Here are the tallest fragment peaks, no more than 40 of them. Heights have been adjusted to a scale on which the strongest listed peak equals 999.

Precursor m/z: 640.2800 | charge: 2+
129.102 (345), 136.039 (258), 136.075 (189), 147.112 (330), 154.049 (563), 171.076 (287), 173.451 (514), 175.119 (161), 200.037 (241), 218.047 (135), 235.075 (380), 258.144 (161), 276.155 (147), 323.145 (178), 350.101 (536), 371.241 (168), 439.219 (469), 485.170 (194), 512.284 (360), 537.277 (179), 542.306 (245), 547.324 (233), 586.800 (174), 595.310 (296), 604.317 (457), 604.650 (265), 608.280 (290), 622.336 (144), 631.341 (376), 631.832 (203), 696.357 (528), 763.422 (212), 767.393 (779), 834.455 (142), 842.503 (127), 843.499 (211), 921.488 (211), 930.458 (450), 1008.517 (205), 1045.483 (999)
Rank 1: SM[+15.9949]DYATGVYEK
Est. probability: 0.99
PTMs: oxidation on M2 | Molecular formula: C55H82N12O21S | Intensity explained: 50% | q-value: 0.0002 | Observed mass: 1278.545 Da
Marked peaks: 129.10 y1-H2O | 136.08 Imm-Y | 147.11 y1 | 171.08 b2-CH4SO | 235.08 b2 | 258.14 y2-H2O | 276.16 y2 | 350.10 b3 | 439.22 y3 | 595.31 y5 | 608.28 p-CH4SO²⁺ | 696.36 y6 | 767.39 y7 | 930.46 y8 | 1045.48 y9

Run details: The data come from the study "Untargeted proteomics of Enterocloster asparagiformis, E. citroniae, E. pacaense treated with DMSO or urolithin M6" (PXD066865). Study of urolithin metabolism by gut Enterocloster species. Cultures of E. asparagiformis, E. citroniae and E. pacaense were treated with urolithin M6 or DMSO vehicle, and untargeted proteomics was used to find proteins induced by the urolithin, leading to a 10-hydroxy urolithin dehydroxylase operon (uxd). Sample details: material: cell lysate; treatment: vehicle (DMSO); time: 4 h. Protease used: trypsin. The spectra were recorded on Orbitrap Fusion.